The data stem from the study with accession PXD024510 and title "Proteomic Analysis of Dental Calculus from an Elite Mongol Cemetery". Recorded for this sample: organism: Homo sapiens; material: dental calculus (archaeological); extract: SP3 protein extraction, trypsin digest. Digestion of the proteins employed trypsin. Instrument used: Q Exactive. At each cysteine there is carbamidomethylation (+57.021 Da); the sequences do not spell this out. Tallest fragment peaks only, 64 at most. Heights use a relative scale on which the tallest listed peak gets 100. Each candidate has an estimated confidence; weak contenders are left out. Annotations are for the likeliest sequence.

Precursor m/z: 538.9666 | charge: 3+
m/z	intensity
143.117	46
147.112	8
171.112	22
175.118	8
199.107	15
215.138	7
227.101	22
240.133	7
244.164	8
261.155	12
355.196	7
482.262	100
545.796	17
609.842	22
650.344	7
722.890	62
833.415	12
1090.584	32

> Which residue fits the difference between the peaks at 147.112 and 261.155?
The gap is 114.043, which matches asparagine (N), residue mass 114.043.

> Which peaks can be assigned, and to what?
- 143.117: a2
- 147.112: y1
- 171.112: b2
- 199.107: int PE-CO
- 227.101: int PE
- 261.155: y2
- 355.196: b7^2
- 482.262: y12^3
- 545.796: y9^2
- 609.842: y10^2
- 650.344: y5
- 722.890: y12^2
- 1090.584: y9

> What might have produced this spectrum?
VAPEKPSKQELFNK (prob. 0.99)